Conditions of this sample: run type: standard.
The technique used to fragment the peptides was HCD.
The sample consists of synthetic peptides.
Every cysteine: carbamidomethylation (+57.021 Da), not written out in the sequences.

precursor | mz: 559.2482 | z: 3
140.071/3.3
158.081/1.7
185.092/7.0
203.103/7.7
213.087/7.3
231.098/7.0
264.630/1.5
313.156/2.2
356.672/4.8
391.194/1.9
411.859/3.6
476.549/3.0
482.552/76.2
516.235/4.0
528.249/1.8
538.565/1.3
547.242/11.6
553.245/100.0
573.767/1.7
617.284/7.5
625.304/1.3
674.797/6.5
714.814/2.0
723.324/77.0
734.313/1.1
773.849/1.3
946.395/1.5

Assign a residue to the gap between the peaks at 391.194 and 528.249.
That is a gap of 137.055, so it matches histidine (H) (residue mass 137.059).

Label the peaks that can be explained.
y3 391.194, y4 528.249, y4(2+) 264.630, y5 625.304, y5(2+) 313.156, y6(2+) 356.672, y9(2+) 573.767, y10(2+) 617.284, y11(2+) 674.797, y12(2+) 723.324, y12(3+) 482.552, y13(2+) 773.849, y13(3+) 516.235, b2 231.098, y12-NH3(2+) 714.814, b2-H2O 213.087, b8-H2O 946.395, a2 203.103, precursor-H2O(3+) 553.245, internal SP 185.092, internal PDSYRD 734.313

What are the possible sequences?
- ETPDSYRDSPHSER, 99%